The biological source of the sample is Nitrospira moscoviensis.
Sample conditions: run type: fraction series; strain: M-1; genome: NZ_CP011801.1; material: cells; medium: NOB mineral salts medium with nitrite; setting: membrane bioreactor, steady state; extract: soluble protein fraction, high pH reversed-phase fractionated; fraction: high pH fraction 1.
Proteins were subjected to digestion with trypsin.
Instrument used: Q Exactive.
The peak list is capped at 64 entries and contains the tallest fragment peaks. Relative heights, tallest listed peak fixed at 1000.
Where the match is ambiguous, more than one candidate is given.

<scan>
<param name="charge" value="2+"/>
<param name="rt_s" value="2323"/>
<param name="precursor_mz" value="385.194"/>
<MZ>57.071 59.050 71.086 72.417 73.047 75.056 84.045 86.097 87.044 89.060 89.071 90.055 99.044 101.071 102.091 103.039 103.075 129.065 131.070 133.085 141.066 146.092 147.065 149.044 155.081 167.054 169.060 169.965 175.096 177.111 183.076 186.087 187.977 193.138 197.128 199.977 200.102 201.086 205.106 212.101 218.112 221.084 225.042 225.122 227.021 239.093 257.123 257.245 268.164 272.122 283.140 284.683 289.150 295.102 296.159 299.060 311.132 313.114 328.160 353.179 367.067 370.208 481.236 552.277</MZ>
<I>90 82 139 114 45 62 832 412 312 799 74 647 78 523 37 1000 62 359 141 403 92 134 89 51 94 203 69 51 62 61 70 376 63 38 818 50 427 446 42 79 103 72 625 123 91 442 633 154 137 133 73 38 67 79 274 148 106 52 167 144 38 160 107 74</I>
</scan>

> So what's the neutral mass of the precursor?
The value is 768.373 Da, the product of (m/z − 1.00728) and 2.

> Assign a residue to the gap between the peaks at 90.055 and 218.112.
The difference is 128.057, which corresponds to glutamine (Q), residue mass 128.059.

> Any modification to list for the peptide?
Yes; cyclisation to pyroglutamate on the N-terminus.

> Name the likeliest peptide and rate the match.
[Gln->pyro-Glu]-QLAGQAQA
Posterior probability: 99%

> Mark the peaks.
m/z 90.055: y1
m/z 218.112: y2
m/z 289.150: y3
m/z 225.122: b2
m/z 296.159: b3
m/z 353.179: b4
m/z 481.236: b5
m/z 552.277: b6
m/z 200.102: y2-H2O
m/z 201.086: y2-NH3
m/z 272.122: y3-NH3
m/z 84.045: a1
m/z 197.128: a2
m/z 268.164: a3
m/z 257.123: internal-AGQ
m/z 328.160: internal-QAQ
m/z 370.208: internal-LAGQ
m/z 86.097: imm L/I
m/z 101.071: imm Q

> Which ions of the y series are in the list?
y1, y2 and y3.

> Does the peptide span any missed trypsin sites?
None present.

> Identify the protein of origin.
Pyruvate:ferredoxin oxidoreductase, beta subunit (porB, A0A0K2G8G1), residues 295 to 302.

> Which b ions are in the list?
b2, b3, b4, b5 and b6.